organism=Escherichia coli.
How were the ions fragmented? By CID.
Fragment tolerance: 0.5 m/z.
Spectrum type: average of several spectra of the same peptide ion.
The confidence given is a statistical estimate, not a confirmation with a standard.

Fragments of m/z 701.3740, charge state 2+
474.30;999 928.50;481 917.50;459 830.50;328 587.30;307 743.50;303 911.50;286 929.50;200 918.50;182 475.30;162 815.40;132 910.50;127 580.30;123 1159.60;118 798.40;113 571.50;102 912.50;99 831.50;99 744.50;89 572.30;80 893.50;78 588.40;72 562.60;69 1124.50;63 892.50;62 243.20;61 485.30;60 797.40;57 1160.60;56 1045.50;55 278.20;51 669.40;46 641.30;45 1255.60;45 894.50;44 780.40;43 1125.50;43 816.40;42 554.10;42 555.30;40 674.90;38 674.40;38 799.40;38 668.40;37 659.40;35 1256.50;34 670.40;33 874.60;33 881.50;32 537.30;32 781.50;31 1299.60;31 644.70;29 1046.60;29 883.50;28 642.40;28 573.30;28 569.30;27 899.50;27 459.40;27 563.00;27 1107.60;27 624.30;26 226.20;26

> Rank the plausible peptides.
IENQSSGVIPVMK, probability 99%

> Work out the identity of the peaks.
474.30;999 [y4] 928.50;481 [b9] 917.50;459 [y9] 830.50;328 [y8] 587.30;307 [y5] 743.50;303 [y7] 911.50;286 [b9-NH3] 929.50;200 [b9 13C] 918.50;182 [y9 13C] 475.30;162 [y4 13C] 815.40;132 [b8] 910.50;127 [b9-H2O] 580.30;123 [y11++] 1159.60;118 [y11] 798.40;113 [b8-NH3] 571.50;102 [y11-H2O++] 912.50;99 [b9-NH3 13C] 831.50;99 [y8 13C] 744.50;89 [y7 13C] 572.30;80 [b5] 893.50;78 [n/a] 588.40;72 [y5 13C] 562.60;69 [n/a] 1124.50;63 [b11] 892.50;62 [n/a] 243.20;61 [b2] 485.30;60 [b4] 797.40;57 [b8-H2O] 1160.60;56 [y11 13C] 1045.50;55 [y10] 278.20;51 [y2] 669.40;46 [y6-NH3] 641.30;45 [b6-H2O] 1255.60;45 [b12] 894.50;44 [n/a] 780.40;43 [n/a] 1125.50;43 [b11 13C] 816.40;42 [b8 13C] 554.10;42 [n/a] 555.30;40 [n/a] 674.90;38 [n/a] 674.40;38 [n/a] 799.40;38 [b8-NH3 13C] 668.40;37 [y6-H2O] 659.40;35 [b6] 1256.50;34 [b12 13C] 670.40;33 [n/a] 874.60;33 [n/a] 881.50;32 [n/a] 537.30;32 [n/a] 781.50;31 [n/a] 1299.60;31 [n/a] 644.70;29 [n/a] 1046.60;29 [y10 13C] 883.50;28 [n/a] 642.40;28 [n/a] 573.30;28 [b5 13C] 569.30;27 [y5-H2O] 899.50;27 [y9-H2O] 459.40;27 [y9++] 563.00;27 [n/a] 1107.60;27 [b11-NH3] 624.30;26 [n/a] 226.20;26 [n/a]